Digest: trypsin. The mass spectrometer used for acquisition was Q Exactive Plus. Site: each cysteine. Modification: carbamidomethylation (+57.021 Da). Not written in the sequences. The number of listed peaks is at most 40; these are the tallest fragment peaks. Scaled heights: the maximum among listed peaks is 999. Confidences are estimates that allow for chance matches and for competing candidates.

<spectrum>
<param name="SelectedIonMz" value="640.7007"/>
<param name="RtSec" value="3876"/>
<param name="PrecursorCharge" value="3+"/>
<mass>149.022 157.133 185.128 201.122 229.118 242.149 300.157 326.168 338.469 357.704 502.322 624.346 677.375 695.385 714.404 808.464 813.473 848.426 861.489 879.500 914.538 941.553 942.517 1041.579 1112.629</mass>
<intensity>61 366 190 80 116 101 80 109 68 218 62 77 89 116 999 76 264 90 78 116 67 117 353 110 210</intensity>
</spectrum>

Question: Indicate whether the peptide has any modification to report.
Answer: Modifications to report: none.

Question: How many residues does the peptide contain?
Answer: Number of residues: 18.

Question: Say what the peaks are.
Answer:
a2+ 157.133
b2+ 185.128
int(VE-CO) 201.122
int(VE) 229.118
b3+ 242.149
int(AVE) 300.157
int(EVP) 326.168
y6++ 357.704
y4+ 502.322
b7-H2O+ 677.375
b7+ 695.385
y6+ 714.404
b8+ 808.464
y7+ 813.473
b9-H2O+ 861.489
b9+ 879.500
y8+ 942.517
y9+ 1041.579
y10+ 1112.629

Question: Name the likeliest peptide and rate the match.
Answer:
* ALGLGPWLAVEVPDLIEK, probability 99%

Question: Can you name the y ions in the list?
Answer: y4, y6, y7, y8, y9 and y10.

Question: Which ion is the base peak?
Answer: The peak at m/z 714.404 comes from y6+, that is, the last 6 residues (PDLIEK), charge 1+.